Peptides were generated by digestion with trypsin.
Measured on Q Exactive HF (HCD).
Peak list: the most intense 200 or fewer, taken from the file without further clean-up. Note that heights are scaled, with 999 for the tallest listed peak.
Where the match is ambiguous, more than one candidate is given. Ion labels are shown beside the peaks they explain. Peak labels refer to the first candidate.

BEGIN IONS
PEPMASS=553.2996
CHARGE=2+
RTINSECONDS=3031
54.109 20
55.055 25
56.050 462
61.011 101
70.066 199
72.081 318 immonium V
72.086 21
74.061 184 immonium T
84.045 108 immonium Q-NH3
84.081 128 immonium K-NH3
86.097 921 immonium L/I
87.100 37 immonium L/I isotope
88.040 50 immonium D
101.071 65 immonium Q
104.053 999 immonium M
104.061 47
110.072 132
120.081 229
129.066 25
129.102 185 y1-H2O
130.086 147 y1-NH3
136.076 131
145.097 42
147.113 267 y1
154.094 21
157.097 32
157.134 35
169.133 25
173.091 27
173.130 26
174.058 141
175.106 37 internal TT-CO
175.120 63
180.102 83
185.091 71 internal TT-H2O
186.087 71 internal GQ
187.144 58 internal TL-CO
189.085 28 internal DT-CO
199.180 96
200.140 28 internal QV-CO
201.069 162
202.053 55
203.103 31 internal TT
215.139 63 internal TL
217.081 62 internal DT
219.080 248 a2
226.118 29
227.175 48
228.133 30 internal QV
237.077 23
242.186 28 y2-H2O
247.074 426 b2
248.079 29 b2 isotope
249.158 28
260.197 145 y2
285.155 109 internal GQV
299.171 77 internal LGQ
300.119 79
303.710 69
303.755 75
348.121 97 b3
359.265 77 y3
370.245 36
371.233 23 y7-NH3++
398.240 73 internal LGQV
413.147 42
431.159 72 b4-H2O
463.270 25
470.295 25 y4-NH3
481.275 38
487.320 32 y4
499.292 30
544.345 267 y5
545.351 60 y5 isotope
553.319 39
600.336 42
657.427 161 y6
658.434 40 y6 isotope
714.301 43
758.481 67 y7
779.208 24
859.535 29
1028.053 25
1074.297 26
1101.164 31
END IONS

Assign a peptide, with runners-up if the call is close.
MDTTLGQVIK (confidence 99%)

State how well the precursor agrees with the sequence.
The theoretical m/z is 553.2997, which gives an error of -0.2 ppm.

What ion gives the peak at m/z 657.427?
The ion y6 accounts for m/z 657.427: the last 6 residues (LGQVIK), charge 1+.